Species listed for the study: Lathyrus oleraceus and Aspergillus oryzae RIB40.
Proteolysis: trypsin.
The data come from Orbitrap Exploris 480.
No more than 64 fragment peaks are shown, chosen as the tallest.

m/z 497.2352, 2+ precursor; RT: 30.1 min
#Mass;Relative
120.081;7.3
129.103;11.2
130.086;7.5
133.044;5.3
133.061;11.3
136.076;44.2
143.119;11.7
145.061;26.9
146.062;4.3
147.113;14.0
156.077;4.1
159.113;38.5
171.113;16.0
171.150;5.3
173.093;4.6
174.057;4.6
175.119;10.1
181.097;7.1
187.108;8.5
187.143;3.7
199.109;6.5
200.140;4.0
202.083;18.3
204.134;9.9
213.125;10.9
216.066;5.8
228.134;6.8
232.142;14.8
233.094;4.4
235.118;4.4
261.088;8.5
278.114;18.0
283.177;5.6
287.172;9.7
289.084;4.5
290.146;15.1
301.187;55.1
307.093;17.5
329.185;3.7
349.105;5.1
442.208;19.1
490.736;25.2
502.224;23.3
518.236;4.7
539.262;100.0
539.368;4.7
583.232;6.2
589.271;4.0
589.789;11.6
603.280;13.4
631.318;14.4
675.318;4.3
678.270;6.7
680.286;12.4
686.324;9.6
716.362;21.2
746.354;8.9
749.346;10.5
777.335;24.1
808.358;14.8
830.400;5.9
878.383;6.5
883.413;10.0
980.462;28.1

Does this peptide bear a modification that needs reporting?
No, there is none to report.

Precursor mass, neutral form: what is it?
992.456 Da = 2 × (m/z − 1.00728).

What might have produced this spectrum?
- YNLTPDDR | 0.99

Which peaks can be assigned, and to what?
175.12: y1 +R; 290.15: y2 +D; 502.22: y4 +PD; 603.28: y5 +T; 716.36: y6 +L; 830.40: y7 +N; 278.11: b2 +YN; 261.09: b2-NH3; 686.32: b6-H2O; 136.08: imm Y

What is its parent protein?
DNA, SC113 (AO090113000155, Q2U5G2, Aspergillus oryzae), residues 190 to 197.

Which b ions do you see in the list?
b2.

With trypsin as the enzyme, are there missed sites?
There are none.

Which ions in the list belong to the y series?
y1, y2, y4, y5, y6 and y7.